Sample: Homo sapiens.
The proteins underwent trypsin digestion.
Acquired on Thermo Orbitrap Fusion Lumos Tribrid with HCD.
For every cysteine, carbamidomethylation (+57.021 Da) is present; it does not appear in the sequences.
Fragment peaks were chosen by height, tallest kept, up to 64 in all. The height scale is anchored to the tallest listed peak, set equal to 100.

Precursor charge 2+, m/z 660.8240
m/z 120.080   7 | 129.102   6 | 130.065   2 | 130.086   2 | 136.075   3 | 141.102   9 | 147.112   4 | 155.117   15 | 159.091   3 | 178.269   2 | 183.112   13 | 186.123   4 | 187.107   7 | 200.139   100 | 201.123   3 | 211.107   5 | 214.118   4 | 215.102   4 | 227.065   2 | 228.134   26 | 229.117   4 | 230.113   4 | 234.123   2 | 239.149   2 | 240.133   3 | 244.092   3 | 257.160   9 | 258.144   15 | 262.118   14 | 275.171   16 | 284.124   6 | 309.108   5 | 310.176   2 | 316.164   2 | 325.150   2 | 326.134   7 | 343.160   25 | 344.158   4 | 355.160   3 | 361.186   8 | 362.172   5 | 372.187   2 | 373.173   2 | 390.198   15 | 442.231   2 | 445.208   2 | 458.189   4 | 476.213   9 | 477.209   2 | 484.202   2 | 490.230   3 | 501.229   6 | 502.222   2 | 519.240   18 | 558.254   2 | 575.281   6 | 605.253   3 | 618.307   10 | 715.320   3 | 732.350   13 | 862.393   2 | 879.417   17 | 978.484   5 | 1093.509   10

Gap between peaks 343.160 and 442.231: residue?
Observed difference: 99.071. Matching residue: valine (V). Residue mass: 99.068.

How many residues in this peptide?
The peptide is 11 residues long.

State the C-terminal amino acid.
Lysine, i.e. K.

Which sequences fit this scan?
NIDVFNVEDQK (high)

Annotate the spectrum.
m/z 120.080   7 imm(F) | 129.102   6 y1-H2O | 130.065   2 ? | 130.086   2 y1-NH3 | 136.075   3 ? | 141.102   9 ? | 147.112   4 y1 | 155.117   15 ? | 159.091   3 ? | 178.269   2 ? | 183.112   13 ? | 186.123   4 internal NV-CO | 187.107   7 internal DV-CO | 200.139   100 a2 | 201.123   3 internal ID-CO | 211.107   5 b2-NH3 | 214.118   4 internal NV | 215.102   4 internal DV | 227.065   2 ? | 228.134   26 b2 | 229.117   4 internal ID | 230.113   4 ? | 234.123   2 internal FN-CO | 239.149   2 ? | 240.133   3 ? | 244.092   3 internal DQ | 257.160   9 y2-H2O | 258.144   15 y2-NH3 | 262.118   14 internal FN | 275.171   16 y2 | 284.124   6 ? | 309.108   5 ? | 310.176   2 ? | 316.164   2 ? | 325.150   2 b3-H2O | 326.134   7 b3-NH3 | 343.160   25 b3 | 344.158   4 ? | 355.160   3 ? | 361.186   8 internal VFN | 362.172   5 internal DVF | 372.187   2 y3-H2O | 373.173   2 y3-NH3 | 390.198   15 y3 | 442.231   2 b4 | 445.208   2 ? | 458.189   4 internal NVED | 476.213   9 internal DVFN | 477.209   2 ? | 484.202   2 ? | 490.230   3 internal FNVE | 501.229   6 y4-H2O | 502.222   2 ? | 519.240   18 y4 | 558.254   2 ? | 575.281   6 ? | 605.253   3 ? | 618.307   10 y5 | 715.320   3 y6-NH3 | 732.350   13 y6 | 862.393   2 y7-NH3 | 879.417   17 y7 | 978.484   5 y8 | 1093.509   10 y9

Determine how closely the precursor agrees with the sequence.
The expected m/z is 660.8251, making the error -1.7 ppm.

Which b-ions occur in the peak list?
b2, b3 and b4.

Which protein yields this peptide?
Golgi membrane protein 1 (GOLM1, Q8NBJ4), residues 374 to 384.

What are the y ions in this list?
y1, y2, y3, y4, y5, y6, y7, y8 and y9.